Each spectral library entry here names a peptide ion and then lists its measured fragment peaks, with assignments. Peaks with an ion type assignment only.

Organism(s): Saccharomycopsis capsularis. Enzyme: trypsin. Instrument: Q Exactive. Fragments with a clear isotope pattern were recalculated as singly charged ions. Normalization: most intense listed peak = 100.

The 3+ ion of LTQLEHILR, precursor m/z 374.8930
• 101.072:12% (imm. Q)
• 110.071:55% (imm. H)
• 175.119:68% (y1)
• 187.144:20% (a2)
• 197.128:13% (b2-H2O)
• 212.103:12% (internal-TQ-H2O)
• 230.113:41% (internal-TQ)
• 249.097:12% (internal-EH-H2O)
• 267.109:10% (internal-EH)
• 288.202:45% (y2)
• 380.194:16% (internal-LEH)
• 401.287:33% (y3)
• 445.764:15% (y7-H2O²⁺)
• 538.345:100% (y4)
• 649.373:24% (y5-H2O)
• 667.386:49% (y5)
• 780.472:72% (y6)
• 891.509:45% (y7-NH3)
Chance of being right: 99%

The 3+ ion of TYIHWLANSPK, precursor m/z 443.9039
• 110.071:80% (imm. H)
• 129.102:14% (y1-H2O)
• 136.075:42% (imm. Y)
• 147.112:8% (y1)
• 159.091:27% (imm. W)
• 223.154:11% (internal-IH-CO)
• 226.154:9% (y2-H2O)
• 237.123:100% (a2)
• 244.165:34% (y2)
• 251.150:46% (internal-IH)
• 265.116:5% (b2)
• 296.149:11% (internal-HW-CO)
• 300.169:6% (internal-WL)
• 324.144:12% (internal-HW)
• 331.196:15% (y3)
• 414.212:11% (internal-YIH)
• 437.228:18% (internal-IHW)
• 516.278:24% (y5)
• 629.359:38% (y6)
• 815.434:59% (y7)
• 952.495:67% (y8)
Chance of being right: 99%

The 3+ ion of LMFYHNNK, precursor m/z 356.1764
• 104.053:23% (imm. M)
• 110.071:35% (imm. H)
• 120.081:73% (imm. F)
• 129.102:36% (y1-H2O)
• 130.086:15% (y1-NH3)
• 136.075:100% (imm. Y)
• 147.113:18% (y1)
• 217.136:14% (a2)
• 256.632:7% (y4²⁺)
• 261.156:5% (y2)
• 375.199:13% (y3)
• 512.257:23% (y4)
• 675.316:11% (y5)
• 822.385:7% (y6)
Chance of being right: 99%